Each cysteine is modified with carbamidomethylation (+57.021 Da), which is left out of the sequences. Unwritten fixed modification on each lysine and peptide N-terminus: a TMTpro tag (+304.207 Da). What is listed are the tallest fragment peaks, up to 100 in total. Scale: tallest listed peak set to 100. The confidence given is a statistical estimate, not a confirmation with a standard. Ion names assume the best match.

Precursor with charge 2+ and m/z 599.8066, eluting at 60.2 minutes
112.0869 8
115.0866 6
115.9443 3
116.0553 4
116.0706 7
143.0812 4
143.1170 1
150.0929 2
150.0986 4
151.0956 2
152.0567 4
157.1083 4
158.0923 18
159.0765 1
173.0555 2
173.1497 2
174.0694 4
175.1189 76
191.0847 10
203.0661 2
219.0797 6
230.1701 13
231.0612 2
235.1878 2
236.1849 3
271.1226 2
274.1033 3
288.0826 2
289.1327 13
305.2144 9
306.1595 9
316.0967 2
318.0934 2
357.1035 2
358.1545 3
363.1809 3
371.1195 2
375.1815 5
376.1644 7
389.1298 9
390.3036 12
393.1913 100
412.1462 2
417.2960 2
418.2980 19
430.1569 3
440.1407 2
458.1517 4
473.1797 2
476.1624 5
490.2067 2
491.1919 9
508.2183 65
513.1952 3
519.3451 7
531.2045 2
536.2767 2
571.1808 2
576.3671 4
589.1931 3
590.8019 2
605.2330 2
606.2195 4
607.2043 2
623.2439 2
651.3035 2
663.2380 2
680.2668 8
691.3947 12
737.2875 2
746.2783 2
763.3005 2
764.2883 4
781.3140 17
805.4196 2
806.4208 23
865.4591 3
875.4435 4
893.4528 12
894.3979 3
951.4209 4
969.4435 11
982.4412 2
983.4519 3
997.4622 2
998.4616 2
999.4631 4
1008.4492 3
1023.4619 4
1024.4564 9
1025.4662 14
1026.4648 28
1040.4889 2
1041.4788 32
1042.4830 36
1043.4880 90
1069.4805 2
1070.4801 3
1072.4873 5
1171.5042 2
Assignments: y1 +R at 175.12, y2 +M at 306.16, y3 +S at 393.19, y4 +D at 508.22, y5 +D at 623.24, y6 +G at 680.27, y7 +T at 781.31, b1 +I at 418.30, b2 +T at 519.35, b3 +G at 576.37, b4 +D at 691.39, b5 +D at 806.42, b6 +S at 893.45, y1-H2O at 157.11, y1-NH3 at 158.09, y2-NH3 at 289.13, y3-H2O at 375.18, y3-NH3 at 376.16, y4-H2O at 490.21, y4-NH3 at 491.19, y5-H2O at 605.23, y5-NH3 at 606.22, y6-NH3 at 663.24, y7-H2O at 763.30, y7-NH3 at 764.29, b6-H2O at 875.44, a1 at 390.30, a6 at 865.46, parent-H2O 2+ at 590.80, internal TG at 159.08, internal GD at 173.06, internal SM-CO at 191.08, internal DS at 203.07, internal SM at 219.08, internal DD at 231.06, internal TGD at 274.10, internal GDD at 288.08, internal DDS at 318.09, internal TGDD at 389.13, R-NH3 immonium at 112.09, whole tag at 305.21
Rank 1: ITGDDSMR
Confidence: 99%
Mods: only the fixed ones | Calculated monoisotopic mass: 1197.5984 Da | Cleavages seen: 7 of 7 | Organism: Homo sapiens

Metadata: The specimen is from Homo sapiens. The study asks how a gain-of-function mutation in the ubiquitin ligase adaptor KLHL24 causes heart failure. It compares patient-derived induced pluripotent stem cell cardiomyocytes carrying the mutation with gene-repaired isogenic controls by TMT proteomics, and patient left ventricle tissue with control tissue by label-free proteomics. Cleavage enzyme: trypsin. The instrument was Orbitrap Exploris 480, and the fragmentation method was HCD.